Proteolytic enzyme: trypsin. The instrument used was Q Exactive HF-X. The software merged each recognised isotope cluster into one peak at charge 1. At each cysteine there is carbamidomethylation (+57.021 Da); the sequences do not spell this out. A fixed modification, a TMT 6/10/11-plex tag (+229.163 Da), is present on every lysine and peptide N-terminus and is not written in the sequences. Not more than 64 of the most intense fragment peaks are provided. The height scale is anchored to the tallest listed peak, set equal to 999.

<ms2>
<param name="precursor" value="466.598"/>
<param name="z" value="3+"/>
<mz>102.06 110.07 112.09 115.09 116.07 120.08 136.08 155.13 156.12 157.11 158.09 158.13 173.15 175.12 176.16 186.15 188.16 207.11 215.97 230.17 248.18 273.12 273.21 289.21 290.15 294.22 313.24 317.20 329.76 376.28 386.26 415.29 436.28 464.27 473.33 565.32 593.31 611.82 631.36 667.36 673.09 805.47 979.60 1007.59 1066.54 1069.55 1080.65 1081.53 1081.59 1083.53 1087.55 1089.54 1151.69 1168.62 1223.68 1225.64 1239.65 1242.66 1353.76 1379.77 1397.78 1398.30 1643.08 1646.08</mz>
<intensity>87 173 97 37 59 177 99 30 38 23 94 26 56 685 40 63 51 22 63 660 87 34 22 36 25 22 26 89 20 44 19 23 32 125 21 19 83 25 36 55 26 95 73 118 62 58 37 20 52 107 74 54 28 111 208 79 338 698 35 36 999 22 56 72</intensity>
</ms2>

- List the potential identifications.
  SFEGKTDR
Probability: 0.99

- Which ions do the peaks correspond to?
  175.12 y1 | 290.15 y2 | 805.47 y5 | 1081.59 y7 | 317.20 b1 | 464.27 b2 | 593.31 b3 | 1007.59 b5 | 1223.68 b7 | 157.11 y1-H2O | 158.09 y1-NH3 | 273.12 y2-NH3 | 289.21 a1 | 436.28 a2 | 565.32 a3 | 979.60 a5 | 1397.78 p | 631.36 internal GKTD | 102.06 Imm-E | 112.09 Imm-R-NH3 | 120.08 Imm-F | 230.17 tag ion

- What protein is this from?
  Insulin-degrading enzyme (IDE, P14735), residues 484 to 491.